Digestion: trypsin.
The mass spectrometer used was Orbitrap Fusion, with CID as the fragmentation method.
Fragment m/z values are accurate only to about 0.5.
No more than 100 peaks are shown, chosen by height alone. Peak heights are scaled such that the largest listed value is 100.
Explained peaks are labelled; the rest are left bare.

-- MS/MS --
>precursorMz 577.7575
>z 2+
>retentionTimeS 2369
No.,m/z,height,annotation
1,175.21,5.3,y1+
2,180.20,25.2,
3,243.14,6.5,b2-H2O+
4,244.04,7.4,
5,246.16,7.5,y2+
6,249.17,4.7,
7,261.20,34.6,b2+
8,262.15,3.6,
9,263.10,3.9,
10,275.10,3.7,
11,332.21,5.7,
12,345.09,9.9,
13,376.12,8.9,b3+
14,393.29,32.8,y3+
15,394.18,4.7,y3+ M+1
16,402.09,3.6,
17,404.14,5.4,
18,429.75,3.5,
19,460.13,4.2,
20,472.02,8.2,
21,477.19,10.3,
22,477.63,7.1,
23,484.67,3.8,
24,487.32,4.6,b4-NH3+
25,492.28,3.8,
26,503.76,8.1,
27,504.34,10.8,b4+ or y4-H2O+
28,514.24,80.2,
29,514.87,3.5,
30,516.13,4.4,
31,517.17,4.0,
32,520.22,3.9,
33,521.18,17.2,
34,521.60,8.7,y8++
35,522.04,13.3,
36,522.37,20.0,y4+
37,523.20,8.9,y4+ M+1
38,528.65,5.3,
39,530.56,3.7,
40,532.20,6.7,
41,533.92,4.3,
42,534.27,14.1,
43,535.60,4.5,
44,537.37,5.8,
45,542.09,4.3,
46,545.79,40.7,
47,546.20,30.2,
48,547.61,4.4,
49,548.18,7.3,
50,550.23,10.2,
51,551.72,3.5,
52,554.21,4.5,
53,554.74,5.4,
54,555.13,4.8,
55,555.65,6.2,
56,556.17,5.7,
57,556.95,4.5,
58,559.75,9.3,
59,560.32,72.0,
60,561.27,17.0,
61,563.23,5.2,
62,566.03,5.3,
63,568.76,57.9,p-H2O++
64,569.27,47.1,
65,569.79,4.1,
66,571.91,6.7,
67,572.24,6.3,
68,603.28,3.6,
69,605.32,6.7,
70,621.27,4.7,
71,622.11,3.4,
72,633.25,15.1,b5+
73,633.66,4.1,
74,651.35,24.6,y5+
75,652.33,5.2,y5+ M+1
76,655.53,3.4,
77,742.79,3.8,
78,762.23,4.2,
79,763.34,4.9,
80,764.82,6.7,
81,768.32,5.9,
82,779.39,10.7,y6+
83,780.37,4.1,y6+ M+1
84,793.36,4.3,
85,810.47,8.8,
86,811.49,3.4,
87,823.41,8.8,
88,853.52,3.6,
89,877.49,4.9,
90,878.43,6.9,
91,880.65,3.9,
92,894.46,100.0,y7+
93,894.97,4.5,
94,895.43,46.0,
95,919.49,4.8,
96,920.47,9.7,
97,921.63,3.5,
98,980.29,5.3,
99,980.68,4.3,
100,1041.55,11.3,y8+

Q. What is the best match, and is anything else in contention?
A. IM(ox)DQEEFAR (99%)

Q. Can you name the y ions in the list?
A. y1, y2, y3, y4, y5, y6, y7 and y8.

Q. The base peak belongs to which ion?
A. Ion: y7+. m/z: 894.46. Corresponds to the last 7 residues (DQEEFAR), charge 1+.

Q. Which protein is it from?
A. V-type proton ATPase subunit C (AB1Y20_008614, A0AB34ITP9), residues 259 to 267.